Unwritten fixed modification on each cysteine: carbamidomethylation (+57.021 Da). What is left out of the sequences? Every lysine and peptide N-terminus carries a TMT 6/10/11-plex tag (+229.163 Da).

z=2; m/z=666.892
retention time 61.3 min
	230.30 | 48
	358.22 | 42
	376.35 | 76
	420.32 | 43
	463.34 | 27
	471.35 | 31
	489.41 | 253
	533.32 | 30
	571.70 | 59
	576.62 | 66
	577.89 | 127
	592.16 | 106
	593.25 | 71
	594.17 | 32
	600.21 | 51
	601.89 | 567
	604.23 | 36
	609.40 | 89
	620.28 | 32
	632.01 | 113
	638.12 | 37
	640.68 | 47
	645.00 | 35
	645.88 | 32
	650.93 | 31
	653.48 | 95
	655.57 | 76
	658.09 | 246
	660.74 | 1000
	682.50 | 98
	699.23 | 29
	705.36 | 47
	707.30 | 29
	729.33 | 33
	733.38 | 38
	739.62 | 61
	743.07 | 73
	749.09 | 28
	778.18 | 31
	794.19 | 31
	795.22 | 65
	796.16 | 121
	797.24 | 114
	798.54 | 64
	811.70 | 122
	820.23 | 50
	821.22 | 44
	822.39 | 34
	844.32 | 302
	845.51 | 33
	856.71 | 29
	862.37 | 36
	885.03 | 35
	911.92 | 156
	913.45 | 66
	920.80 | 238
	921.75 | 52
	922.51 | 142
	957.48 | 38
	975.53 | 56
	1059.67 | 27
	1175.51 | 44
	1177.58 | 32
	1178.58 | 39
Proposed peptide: QLEEDIK, 0.50; QLEEDLK, 0.50
Measured neutral mass: 1331.769 Da
Assignments, assuming the first:
- y1+, 376.35
- y2+, 489.41
- y4+, 733.38
- y5+, 862.37
- y6+, 975.53
- b4+, 729.33
- b5+, 844.32
- precursor-H2O++, 658.09

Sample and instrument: The sample material stems from Mus musculus. Proteins were cut into peptides with trypsin. Fragmentation used: CID. Fragments were measured at unit resolution, so match them within 0.5 m/z.